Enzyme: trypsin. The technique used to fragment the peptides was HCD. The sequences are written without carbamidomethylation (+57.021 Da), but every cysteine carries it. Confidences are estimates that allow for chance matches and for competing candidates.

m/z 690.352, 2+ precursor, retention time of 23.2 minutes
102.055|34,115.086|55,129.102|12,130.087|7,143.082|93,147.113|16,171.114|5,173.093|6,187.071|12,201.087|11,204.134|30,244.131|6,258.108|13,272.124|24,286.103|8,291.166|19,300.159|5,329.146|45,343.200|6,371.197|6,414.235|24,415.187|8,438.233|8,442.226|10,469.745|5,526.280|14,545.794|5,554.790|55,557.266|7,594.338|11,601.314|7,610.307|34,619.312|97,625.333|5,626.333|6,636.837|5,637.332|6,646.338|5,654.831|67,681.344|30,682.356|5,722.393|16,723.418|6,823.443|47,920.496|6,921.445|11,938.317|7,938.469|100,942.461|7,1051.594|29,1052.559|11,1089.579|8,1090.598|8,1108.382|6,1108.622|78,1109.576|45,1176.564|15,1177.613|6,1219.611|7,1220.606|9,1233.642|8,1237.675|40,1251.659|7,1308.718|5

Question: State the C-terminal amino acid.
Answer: K = lysine.

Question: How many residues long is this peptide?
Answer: It contains 13 residues.

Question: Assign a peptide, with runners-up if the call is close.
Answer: AAEGLDTQRFSGK [0.99]

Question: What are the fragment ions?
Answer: 147.11 is y1 | 204.13 is y2 | 291.17 is y3 | 438.23 is y4 | 594.34 is y5 | 722.39 is y6 | 823.44 is y7 | 938.47 is y8 | 526.28 is y9++ | 554.79 is y10++ | 619.31 is y11++ | 654.83 is y12++ | 143.08 is b2 | 272.12 is b3 | 329.15 is b4 | 442.23 is b5 | 942.46 is b9 | 1176.56 is b11 | 129.10 is y1-H2O | 130.09 is y1-NH3 | 921.45 is y8-NH3 | 1219.61 is y11-H2O | 610.31 is y11-H2O++ | 115.09 is a2 | 244.13 is a3 | 414.24 is a5 | 681.34 is precursor-H2O++ | 171.11 is int. GL | 173.09 is int. AE-CO | 187.07 is int. EG | 201.09 is int. AE | 258.11 is int. AEG | 102.06 is immonium E | 1220.61 is y11-H2O isotope